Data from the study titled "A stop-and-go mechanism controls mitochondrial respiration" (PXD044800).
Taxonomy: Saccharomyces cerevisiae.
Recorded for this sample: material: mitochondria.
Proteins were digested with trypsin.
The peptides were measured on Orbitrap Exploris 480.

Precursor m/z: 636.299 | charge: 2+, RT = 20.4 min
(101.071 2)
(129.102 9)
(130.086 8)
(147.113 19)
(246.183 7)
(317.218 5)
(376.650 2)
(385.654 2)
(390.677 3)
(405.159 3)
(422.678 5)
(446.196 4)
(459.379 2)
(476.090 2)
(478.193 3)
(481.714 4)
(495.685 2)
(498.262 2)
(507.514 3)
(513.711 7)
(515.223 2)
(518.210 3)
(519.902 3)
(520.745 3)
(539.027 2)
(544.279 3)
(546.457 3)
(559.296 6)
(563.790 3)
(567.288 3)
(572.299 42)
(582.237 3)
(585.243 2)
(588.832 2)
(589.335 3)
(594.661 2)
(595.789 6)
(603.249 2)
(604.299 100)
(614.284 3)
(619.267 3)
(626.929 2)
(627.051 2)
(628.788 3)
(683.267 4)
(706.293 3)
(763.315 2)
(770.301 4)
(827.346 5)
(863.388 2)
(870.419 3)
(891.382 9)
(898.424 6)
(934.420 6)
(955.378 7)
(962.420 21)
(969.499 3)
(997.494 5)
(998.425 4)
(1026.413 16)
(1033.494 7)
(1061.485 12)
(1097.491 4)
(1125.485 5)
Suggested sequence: RMM[+15.9949]M[+15.9949]TSGQAVK (low, 40%); or RM[+15.9949]MM[+15.9949]TSGQAVK (very low, 30%); or RM[+15.9949]M[+15.9949]MTSGQAVK (very low, 25%)
These differ only in where the modification sits.
Measured neutral mass: 1270.583 Da
Identified fragments, assuming the first: {"101.07": "imm. Q", "129.10": "y1-H2O", "130.09": "y1-NH3", "147.11": "y1", "246.18": "y2", "317.22": "y3", "376.65": "b6-H2O++", "385.65": "b6++", "405.16": "b7-H2O++", "478.19": "b8++", "513.71": "b9++", "572.30": "y6-NH3", "589.34": "y6", "604.30": "prec-CH4SO++", "619.27": "b5-CH4SO", "683.27": "b5", "770.30": "b6", "891.38": "b8-CH4SO", "955.38": "b8", "962.42": "b9-CH4SO", "998.43": "a9", "1026.41": "b9", "1061.49": "b10-CH4SO", "1097.49": "a10", "1125.49": "b10"}